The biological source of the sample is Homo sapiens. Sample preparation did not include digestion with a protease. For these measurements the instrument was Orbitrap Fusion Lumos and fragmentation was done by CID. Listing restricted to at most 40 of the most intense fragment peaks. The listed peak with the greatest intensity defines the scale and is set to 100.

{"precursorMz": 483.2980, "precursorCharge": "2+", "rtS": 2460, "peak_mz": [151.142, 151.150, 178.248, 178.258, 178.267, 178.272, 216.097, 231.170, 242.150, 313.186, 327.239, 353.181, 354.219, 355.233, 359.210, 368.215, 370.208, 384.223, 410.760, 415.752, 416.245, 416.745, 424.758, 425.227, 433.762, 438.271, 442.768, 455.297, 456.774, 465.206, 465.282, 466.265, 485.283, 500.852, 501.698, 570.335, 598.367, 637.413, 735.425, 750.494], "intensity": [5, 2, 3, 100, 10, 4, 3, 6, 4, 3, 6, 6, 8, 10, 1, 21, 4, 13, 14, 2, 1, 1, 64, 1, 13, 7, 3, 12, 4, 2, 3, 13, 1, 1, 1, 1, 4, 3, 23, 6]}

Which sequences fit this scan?
SQLRLHLV
Chance of being right: 0.99

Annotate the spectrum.
mz,ion
216.097,b2
231.170,y2
359.210,b6-H2O++
368.215,b6++
415.752,b7-H2O++
416.245,b7-NH3++
424.758,b7++
485.283,b4
598.367,b5
637.413,y5
735.425,b6
750.494,y6

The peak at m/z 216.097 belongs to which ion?
The peak at m/z 216.097 is b2: the first 2 residues (SQ), charge 1+.